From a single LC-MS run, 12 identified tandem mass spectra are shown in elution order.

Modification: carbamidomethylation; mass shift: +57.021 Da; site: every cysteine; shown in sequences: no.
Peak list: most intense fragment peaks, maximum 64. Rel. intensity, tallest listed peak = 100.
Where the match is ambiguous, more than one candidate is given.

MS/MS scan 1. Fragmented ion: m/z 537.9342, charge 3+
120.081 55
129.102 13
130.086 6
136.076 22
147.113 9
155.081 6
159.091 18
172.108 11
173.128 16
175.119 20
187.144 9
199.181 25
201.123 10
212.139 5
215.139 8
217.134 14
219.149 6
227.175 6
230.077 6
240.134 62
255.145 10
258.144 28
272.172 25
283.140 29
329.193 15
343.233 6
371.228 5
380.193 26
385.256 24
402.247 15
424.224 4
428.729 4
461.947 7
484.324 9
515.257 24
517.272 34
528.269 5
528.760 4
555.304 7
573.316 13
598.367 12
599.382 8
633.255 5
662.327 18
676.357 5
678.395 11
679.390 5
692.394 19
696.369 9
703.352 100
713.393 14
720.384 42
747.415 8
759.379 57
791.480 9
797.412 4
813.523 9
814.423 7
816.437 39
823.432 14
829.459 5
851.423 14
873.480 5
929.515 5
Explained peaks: y1 +R at 175.12 | y2 +P at 272.17 | y3 +G at 329.19 | y5 +GE at 515.26 | y6 +F at 662.33 | y7 +P at 759.38 | y7(2+) at 380.19 | b5 at 573.32 | b6 +F at 720.38 | b7 +M at 851.42 | y2-17 at 255.15 | b5-18 at 555.30 | b6-17 at 703.35 | a7 at 823.43 | int. GP at 155.08 | Imm-F at 120.08
Candidate: RPAFTFMPFGEGPR picked at isotope +2, strong

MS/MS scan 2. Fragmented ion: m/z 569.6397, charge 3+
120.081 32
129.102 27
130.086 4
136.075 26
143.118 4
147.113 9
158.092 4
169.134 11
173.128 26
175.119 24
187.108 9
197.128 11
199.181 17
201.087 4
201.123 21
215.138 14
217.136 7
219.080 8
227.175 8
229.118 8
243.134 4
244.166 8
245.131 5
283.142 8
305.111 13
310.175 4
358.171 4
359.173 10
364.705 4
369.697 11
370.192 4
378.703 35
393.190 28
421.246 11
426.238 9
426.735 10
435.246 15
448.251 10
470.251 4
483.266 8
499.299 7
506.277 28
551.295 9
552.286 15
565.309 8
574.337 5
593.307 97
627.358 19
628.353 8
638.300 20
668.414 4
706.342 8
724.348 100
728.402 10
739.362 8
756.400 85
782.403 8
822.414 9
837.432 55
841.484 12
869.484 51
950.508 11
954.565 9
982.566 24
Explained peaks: y1 +R at 175.12 | y3 +SM at 393.19 | y4 +L at 506.28 | y5 +S at 593.31 | y6 +M at 724.35 | y7 +L at 837.43 | y8 +L at 950.51 | b4 at 499.30 | b5 +Q at 627.36 | b6 +E at 756.40 | b6(2+) at 378.70 | b7 +L at 869.48 | b7(2+) at 435.25 | b8 +L at 982.57 | y1-17 at 158.09 | y4-17(2+) at 245.13 | y6-18 at 706.34 | b6-18(2+) at 369.70 | b6-17(2+) at 370.19 | b7-18(2+) at 426.24 | b7-17(2+) at 426.74 | a6 at 728.40 | a7 at 841.48 | int. SL-28 at 173.13 | int. LT-18 at 197.13 | int. LL-28 at 199.18 | int. SL at 201.12 | int. LT at 215.14 | int. MS at 219.08 | int. LL at 227.18 | int. EL at 243.13
Candidate: QRLTQELLMSLSMR picked at isotope +1, very strong

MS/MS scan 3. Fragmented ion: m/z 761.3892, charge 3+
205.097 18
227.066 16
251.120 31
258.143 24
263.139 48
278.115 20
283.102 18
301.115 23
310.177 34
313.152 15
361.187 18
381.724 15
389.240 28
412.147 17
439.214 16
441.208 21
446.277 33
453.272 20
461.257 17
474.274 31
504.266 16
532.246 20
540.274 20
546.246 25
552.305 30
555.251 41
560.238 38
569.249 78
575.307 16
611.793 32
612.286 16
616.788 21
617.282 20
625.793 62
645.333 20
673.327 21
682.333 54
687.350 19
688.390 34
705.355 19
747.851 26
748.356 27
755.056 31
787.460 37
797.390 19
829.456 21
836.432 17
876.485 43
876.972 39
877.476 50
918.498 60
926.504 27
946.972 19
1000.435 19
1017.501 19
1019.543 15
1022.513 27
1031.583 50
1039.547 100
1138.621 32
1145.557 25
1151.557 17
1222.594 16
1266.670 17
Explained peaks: y3 +LEK at 389.24 | y4 +D at 504.27 | y5 +A at 575.31 | y6 +L at 688.39 | y7 +V at 787.46 | y8 +M at 918.50 | y9 +L at 1031.58 | y15(2+) at 876.97 | y16(2+) +V at 926.50 | b9 at 1000.44 | b10(2+) +H at 569.25 | b11(2+) +L at 625.79 | b12(2+) +L at 682.33 | b13(2+) +M at 747.85 | b14(2+) +V at 797.39 | b17(2+) +LAD at 946.97 | y2-18 at 258.14 | b2-18 at 227.07 | b4-18 at 412.15 | b11-18(2+) at 616.79 | b11-17(2+) at 617.28 | b12-18(2+) at 673.33 | prec-18(3+) at 755.06 | int. DGQ at 301.12 | b13(2+) 13C at 748.36 | y15(2+) 13C at 877.48
Candidate: EDGQVADREHLLMVLADLEK picked at isotope +1, very strong

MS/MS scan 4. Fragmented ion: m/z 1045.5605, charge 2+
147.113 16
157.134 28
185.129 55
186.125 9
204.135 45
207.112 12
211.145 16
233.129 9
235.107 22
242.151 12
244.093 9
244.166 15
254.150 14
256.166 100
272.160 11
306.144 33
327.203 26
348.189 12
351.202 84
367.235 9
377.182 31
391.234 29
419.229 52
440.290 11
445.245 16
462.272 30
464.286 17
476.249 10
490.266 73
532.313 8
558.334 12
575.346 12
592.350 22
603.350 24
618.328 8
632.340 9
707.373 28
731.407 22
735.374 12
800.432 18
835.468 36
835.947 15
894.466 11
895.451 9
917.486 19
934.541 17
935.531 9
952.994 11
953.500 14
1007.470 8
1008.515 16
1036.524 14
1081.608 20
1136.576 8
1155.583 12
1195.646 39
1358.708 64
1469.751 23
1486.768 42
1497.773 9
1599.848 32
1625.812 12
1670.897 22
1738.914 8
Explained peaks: y1 +K at 147.11 | y2 +G at 204.14 | y3 +F at 351.20 | y4 +I at 464.29 | y5 +Q at 592.35 | y6 +D at 707.37 | y7 +K at 835.47 | y8 +V at 934.54 | y9 +F at 1081.61 | y10 +N at 1195.65 | y11 +Y at 1358.71 | y12 +Q at 1486.77 | y13 +L at 1599.85 | y13(2+) at 800.43 | y14 +A at 1670.90 | y14(2+) at 835.95 | y15(2+) +Y at 917.49 | y16(2+) +A at 952.99 | b2 +AL at 185.13 | b3 +A at 256.17 | b4 +Y at 419.23 | b5 +A at 490.27 | b6 +L at 603.35 | b7 +Q at 731.41 | b8 +Y at 894.47 | b9 +N at 1008.52 | b10 +F at 1155.58 | b13 +VKD at 1497.77 | b15 +QI at 1738.91 | y2-18 at 186.13 | y12-17 at 1469.75 | y12-17(2+) at 735.37 | a2 at 157.13 | a4 at 391.23 | a5 at 462.27 | int. AY-28 at 207.11 | int. AY at 235.11 | int. LQ at 242.15 | int. DQ at 244.09 | int. AYA at 306.14 | int. LAY at 348.19 | int. YALQ at 476.25 | y16(2+) 13C at 953.50
Candidate: ALAYALQYNFVKDQIFGK picked at isotope +1, very strong

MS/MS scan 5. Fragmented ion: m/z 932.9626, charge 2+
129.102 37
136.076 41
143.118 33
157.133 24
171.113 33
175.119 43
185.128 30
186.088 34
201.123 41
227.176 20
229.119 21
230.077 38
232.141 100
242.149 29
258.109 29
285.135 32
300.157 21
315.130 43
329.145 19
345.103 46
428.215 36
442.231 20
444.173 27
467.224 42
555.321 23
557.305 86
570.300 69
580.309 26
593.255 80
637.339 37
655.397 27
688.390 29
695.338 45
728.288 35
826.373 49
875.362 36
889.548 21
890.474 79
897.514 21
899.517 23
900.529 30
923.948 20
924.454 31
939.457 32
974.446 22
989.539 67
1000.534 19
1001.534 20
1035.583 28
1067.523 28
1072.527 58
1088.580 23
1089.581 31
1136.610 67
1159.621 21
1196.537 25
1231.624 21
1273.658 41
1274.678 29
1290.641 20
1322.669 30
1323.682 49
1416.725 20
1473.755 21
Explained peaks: y1 +R at 175.12 | y2 +G at 232.14 | y5 +PID at 557.31 | y8 +GYI at 890.47 | y9 +V at 989.54 | y10 +F at 1136.61 | y11 +H at 1273.66 | y11(2+) at 637.34 | b2 +ND at 230.08 | b3 +D at 345.10 | b4 +V at 444.17 | b7 +FHF at 875.36 | b8 +V at 974.45 | prec-17(2+) at 923.95 | Imm-Y at 136.08 | prec-17(2+) 13C at 924.45
Candidate: NDDVFHFVGYIPIDGR picked at isotope +1, strong

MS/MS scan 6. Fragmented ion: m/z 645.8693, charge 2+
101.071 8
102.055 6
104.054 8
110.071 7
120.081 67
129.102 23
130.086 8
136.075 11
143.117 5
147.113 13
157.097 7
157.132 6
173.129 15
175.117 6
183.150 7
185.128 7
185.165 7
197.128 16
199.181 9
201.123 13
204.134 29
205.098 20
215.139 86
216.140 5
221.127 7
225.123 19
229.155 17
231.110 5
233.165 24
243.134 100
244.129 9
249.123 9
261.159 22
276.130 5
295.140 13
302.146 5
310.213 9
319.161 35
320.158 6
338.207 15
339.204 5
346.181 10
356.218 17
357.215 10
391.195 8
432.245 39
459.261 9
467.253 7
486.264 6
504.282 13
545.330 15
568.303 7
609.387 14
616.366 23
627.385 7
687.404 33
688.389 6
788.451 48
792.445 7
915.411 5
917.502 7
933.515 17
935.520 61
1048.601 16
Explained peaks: y1 +K at 147.11 | y2 +G at 204.13 | y3 +N[Deamidated] at 319.16 | y4 +L at 432.25 | y5 +I at 545.33 | y6 +A at 616.37 | y7 +A at 687.40 | y8 +T at 788.45 | y9 +F at 935.52 | y10 +I at 1048.60 | b2 +EL at 243.13 | b3 +I at 356.22 | y1-18 at 129.10 | y1-17 at 130.09 | y9-18 at 917.50 | y9-18(2+) at 459.26 | b2-18 at 225.12 | b3-18 at 338.21 | a1 at 102.06 | a2 at 215.14 | int. AI-28 at 157.13 | int. AI at 185.13 | int. FT-28 at 221.13 | int. IF-28 at 233.17 | int. TAA at 244.13 | int. FT at 249.12 | int. IF at 261.16 | int. FTA at 320.16 | int. TAAI at 357.22 | int. FTAA at 391.20 | Imm-F at 120.08 | a2 13C at 216.14
Candidate: ELIFTAAILN[Deamidated]GK, very strong

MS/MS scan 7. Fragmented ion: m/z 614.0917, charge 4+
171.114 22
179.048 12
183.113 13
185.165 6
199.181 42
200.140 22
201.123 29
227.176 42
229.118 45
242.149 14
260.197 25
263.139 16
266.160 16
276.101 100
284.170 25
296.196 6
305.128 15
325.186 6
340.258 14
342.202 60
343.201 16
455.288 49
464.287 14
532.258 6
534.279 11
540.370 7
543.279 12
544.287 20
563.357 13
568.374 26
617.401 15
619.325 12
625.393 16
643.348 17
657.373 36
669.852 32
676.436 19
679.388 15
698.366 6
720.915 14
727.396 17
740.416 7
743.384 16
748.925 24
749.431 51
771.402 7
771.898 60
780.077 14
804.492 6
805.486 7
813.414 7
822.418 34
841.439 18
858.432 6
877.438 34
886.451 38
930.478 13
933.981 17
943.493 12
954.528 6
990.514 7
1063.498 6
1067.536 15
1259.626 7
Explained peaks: y2 +HK at 284.17 | y5 +PYL at 657.37 | y7 +CI at 930.48 | y8 +H at 1067.54 | y8(2+) at 534.28 | y10(2+) +GI at 619.33 | y11(2+) +T at 669.85 | y12(2+) +F at 743.38 | y13(2+) +G at 771.90 | y14(2+) +T at 822.42 | y16(2+) +GA at 886.45 | b2 +LD at 229.12 | b3 +I at 342.20 | b4 +I at 455.29 | b5 +L at 568.37 | y2-18 at 266.16 | y14-18(2+) at 813.41 | y16-18(2+) at 877.44 | y17-18(2+) at 933.98 | y18-18(2+) at 990.51 | a2 at 201.12 | int. LG at 171.11 | int. II-28 at 199.18 | int. II at 227.18 | int. LGA at 242.15 | int. IIL at 340.26
Candidate: LDIILLGATGFTGIHCIPYLHK picked at isotope +1, very strong

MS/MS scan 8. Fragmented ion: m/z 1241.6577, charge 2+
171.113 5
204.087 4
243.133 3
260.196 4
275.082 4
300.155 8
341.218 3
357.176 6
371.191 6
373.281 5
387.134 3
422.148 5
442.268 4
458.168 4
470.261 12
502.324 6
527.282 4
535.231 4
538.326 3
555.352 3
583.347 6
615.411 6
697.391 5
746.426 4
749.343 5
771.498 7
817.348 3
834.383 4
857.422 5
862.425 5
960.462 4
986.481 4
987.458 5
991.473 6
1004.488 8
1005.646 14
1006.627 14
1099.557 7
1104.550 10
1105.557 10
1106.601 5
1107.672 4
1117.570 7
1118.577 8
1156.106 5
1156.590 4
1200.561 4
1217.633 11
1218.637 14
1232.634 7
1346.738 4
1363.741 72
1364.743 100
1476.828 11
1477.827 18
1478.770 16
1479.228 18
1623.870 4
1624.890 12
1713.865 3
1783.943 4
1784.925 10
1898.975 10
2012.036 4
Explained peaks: y2 +IK at 260.20 | y3 +L at 373.28 | y4 +E at 502.32 | y5 +I at 615.41 | y7 +GV at 771.50 | y12 at 1363.74 | y13 +L at 1476.83 | y15 +CF at 1783.94 | b2 +VA at 171.11 | b4 +IG at 341.22 | b5 +E at 470.26 | b6 +L at 583.35 | b7 +N at 697.39 | b8 +C at 857.42 | b9 +F at 1004.49 | b10 +L at 1117.57 | b9-18 at 986.48 | b9-17 at 987.46 | b10-18 at 1099.56 | a5 at 442.27 | a6 at 555.35 | int. IGE at 300.16 | int. ELN at 357.18 | int. AIGE at 371.19 | int. NCF at 422.15 | int. LNCF at 535.23 | b10 13C at 1118.58 | y12 13C at 1364.74 | y13 13C at 1477.83
Candidate: VAIGELNCFLPCTPHGVIELIK picked at isotope +2, very strong

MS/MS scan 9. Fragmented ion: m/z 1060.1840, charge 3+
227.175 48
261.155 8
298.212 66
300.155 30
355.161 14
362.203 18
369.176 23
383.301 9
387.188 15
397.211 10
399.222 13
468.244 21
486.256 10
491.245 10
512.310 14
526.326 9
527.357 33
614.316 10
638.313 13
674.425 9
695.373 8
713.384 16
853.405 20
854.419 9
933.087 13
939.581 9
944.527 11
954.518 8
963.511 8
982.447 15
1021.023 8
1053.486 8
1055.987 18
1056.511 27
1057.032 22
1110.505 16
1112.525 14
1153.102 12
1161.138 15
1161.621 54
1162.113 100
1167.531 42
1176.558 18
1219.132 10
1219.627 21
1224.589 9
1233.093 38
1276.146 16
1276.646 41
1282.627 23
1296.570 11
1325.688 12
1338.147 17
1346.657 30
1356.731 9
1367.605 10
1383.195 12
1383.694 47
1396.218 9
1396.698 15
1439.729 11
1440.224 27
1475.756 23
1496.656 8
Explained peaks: y2 +NK at 261.16 | y3 +T at 362.20 | y4 +E at 491.25 | y5 +F at 638.31 | y7 +SQ at 853.41 | y8 +E at 982.45 | y9 +A at 1053.49 | y10 +G at 1110.51 | y11 +G at 1167.53 | y12 +E at 1296.57 | y13 +A at 1367.61 | y14 +E at 1496.66 | y19(2+) at 1055.99 | y20(2+) +L at 1112.53 | y21(2+) +Q at 1176.56 | y22(2+) +I at 1233.09 | y23(2+) +V at 1282.63 | y24(2+) +Q at 1346.66 | b3 +ADL at 300.16 | b4 +S at 387.19 | b5 +V at 486.26 | b6 +Q at 614.32 | b7 +V at 713.38 | b9 +IQ at 954.52 | y22-17(2+) at 1224.59 | y24-17(2+) at 1338.15 | b4-18 at 369.18 | b5-18 at 468.24 | b7-18 at 695.37
Candidate: ADLSVQVIQLSERLEEAEGGAESQFETNK picked at isotope +1, strong

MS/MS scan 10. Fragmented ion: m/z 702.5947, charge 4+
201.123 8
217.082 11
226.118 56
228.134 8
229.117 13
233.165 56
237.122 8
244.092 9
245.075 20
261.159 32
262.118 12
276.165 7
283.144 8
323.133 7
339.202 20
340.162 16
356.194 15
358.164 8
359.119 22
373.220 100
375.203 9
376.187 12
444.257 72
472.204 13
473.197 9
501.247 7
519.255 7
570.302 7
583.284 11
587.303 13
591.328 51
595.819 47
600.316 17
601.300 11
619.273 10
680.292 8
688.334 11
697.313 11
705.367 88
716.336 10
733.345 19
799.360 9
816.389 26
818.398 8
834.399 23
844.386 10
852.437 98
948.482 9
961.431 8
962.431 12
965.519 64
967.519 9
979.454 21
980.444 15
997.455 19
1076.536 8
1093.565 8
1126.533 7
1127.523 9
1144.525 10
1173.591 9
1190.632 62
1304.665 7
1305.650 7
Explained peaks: y2 +TR at 276.17 | y3 +P at 373.22 | y4 +A at 444.26 | y5 +F at 591.33 | y6 +N at 705.37 | y7 +F at 852.44 | y8 +L at 965.52 | y9 +Q at 1093.57 | y10 +P at 1190.63 | y10(2+) at 595.82 | y11 +N at 1304.67 | b2 +FL at 261.16 | b3 +N at 375.20 | b5 +GS at 519.26 | b7 +VD at 733.35 | b8 +T at 834.40 | b9 +Y at 997.46 | b10 +F at 1144.53 | y3-17 at 356.19 | y6-17 at 688.33 | y8-17 at 948.48 | y10-17 at 1173.59 | y10-17(2+) at 587.30 | b5-18 at 501.25 | b6-18 at 600.32 | b6-17 at 601.30 | b8-18 at 816.39 | b9-18 at 979.45 | b9-17 at 980.44 | b10-18 at 1126.53 | a2 at 233.17 | int. ID-28 at 201.12 | int. DT at 217.08 | int. PQ at 226.12 | int. LN at 228.13 | int. ID at 229.12 | int. EN at 244.09 | int. DE at 245.08 | int. FN at 262.12 | int. PQL at 339.20 | int. NPQ at 340.16 | int. DEN at 359.12 | int. FID at 376.19 | int. IDEN at 472.20
Candidate: FLNGSVDTYFIDENPQLFNFAPTR picked at isotope +2, strong

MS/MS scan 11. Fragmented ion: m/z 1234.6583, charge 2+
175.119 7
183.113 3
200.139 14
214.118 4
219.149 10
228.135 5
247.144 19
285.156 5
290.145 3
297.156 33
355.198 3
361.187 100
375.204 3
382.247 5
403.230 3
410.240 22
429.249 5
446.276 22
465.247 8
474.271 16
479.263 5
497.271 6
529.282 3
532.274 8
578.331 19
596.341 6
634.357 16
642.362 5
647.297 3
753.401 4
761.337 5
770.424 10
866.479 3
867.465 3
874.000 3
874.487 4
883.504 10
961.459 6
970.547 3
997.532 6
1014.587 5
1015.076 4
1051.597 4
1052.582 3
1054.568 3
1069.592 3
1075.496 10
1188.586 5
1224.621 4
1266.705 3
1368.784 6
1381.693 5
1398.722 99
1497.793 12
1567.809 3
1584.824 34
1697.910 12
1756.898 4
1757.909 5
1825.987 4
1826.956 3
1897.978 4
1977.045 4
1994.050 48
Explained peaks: y1 +R at 175.12 | y2 +D at 290.15 | y3 +I at 403.23 | y4 +E at 532.27 | y5 +D at 647.30 | y6 +N at 761.34 | y8 +SL at 961.46 | y9 +N at 1075.50 | y10 +L at 1188.59 | y12 +PL at 1398.72 | y13 +V at 1497.79 | y14 +S at 1584.82 | y15 +I at 1697.91 | y18 +PAQ at 1994.05 | y18(2+) at 997.53 | b2 +FV at 247.14 | b3 +N at 361.19 | b4 +I at 474.27 | b6 +PA at 642.36 | b7 +Q at 770.42 | b8 +I at 883.50 | y12-17 at 1381.69 | y14-17 at 1567.81 | y18-17 at 1977.05 | b7-17 at 753.40 | b8-17 at 866.48 | b10-18 at 1051.60 | b10-17 at 1052.58 | a2 at 219.15 | a4 at 446.28 | int. NI-28 at 200.14 | int. VN at 214.12 | int. NI at 228.14 | int. PAQ at 297.16 | int. IPAQ at 410.24 | int. PAQIS at 497.27 | int. PAQISV at 596.34
Candidate: FVNIPAQISVPLLNSLNDEIDR picked at isotope +1, very strong

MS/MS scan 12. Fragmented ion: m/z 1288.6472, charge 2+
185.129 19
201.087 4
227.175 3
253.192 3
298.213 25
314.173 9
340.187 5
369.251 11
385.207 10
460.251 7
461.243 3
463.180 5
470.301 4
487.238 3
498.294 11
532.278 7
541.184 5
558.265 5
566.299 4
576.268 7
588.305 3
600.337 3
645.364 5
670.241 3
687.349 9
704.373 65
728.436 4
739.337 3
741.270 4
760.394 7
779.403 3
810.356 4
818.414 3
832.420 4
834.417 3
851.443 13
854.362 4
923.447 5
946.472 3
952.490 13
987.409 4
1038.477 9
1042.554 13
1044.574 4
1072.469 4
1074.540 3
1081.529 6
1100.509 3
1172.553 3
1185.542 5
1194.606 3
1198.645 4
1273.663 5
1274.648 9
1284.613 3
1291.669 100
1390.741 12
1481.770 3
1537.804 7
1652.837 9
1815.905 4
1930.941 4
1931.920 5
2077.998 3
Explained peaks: y4 at 460.25 | y6 +PF at 704.37 | y7 +F at 851.44 | y8 +T at 952.49 | y9 +E at 1081.53 | y10 +L at 1194.61 | y11 +P at 1291.67 | y12 +V at 1390.74 | y13 +F at 1537.80 | y14 +D at 1652.84 | y15 +Y at 1815.91 | y16 +D at 1930.94 | y17 +F at 2078.00 | b2 +AI at 185.13 | b3 +L at 298.21 | b4 +A at 369.25 | b5 +E at 498.29 | b6 +F at 645.36 | b7 +D at 760.39 | b8 +Y at 923.45 | b9 +D at 1038.48 | b10 +F at 1185.54 | b11 +V at 1284.61 | y6-17 at 687.35 | y7-17 at 834.42 | y11-18 at 1273.66 | y11-17 at 1274.65 | y14-17(2+) at 818.41 | a5 at 470.30 | int. AE at 201.09 | int. IL at 227.18 | int. LAE at 314.17 | int. PLE at 340.19 | int. LAEF at 461.24 | int. AEFD at 463.18 | int. PFNQA at 558.27 | int. PLETF at 588.31
Candidate: AILAEFDYDFVPLETFPFNQAK picked at isotope +1, very strong

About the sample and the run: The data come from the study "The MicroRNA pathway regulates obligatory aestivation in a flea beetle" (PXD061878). The sample derives from Psylliodes chrysocephalus. Whole bodies of four females pooled, urea/thiourea extraction, chloroform/methanol precipitation, trypsin digestion in RapiGest, C18 StageTip cleanup; nano-LC reversed phase on Q Exactive HF, data-dependent top-10 HCD, label-free quantification in MaxQuant. Recorded for this sample: material: whole body, adult females (pool of 4). The peptides come from proteins digested with trypsin. The peptide ions were fragmented by HCD.